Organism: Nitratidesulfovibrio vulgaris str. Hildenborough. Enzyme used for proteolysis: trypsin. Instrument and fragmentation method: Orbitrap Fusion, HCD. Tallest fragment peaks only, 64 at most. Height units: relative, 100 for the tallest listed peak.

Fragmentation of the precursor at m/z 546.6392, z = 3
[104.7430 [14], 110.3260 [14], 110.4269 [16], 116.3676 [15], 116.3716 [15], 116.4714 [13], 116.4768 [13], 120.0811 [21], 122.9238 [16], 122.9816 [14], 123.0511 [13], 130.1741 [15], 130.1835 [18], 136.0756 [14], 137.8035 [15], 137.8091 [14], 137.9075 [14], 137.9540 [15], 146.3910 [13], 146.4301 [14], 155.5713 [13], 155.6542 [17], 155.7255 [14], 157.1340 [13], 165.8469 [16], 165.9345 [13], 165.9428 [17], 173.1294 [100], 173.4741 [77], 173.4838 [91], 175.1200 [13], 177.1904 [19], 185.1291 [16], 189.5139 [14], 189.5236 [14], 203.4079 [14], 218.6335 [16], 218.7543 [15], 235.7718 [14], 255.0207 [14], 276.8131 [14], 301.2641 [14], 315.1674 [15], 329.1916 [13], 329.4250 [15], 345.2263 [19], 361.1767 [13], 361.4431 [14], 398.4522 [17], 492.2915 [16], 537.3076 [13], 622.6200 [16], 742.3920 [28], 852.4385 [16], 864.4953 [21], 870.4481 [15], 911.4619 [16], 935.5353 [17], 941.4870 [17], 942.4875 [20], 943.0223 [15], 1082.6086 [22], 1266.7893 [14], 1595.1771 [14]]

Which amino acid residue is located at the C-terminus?
It is arginine (R).

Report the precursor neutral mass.
1636.896 Da, from (m/z − 1.00728) × 3.

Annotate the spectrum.
175.1200 -> y_1 +R, 345.2263 -> y_3 +GL, 492.2915 -> y_4 +F, 742.3920 -> y_6 +SY, 870.4481 -> y_7 +Q, 941.4870 -> y_8 +A, 185.1291 -> b_2 +LA, 852.4385 -> y_7-H2O, 157.1340 -> a_2, 120.0811 -> imm F, 136.0756 -> imm Y, 942.4875 -> y_8 13C

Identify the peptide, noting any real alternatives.
LAVVSQVAQSYFGLR - secure, 99%

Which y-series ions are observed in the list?
y1, y3, y4, y6, y7 and y8.

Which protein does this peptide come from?
RND efflux system, outer membrane protein, NodT family (DVU_0062, Q72G01), residues 166 to 180.

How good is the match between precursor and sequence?
The m/z should be 546.6385 in theory, so the error is +1.3 ppm.

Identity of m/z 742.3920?
The peak at m/z 742.3920 comes from y_6, that is, the last 6 residues (SYFGLR), charge 1+.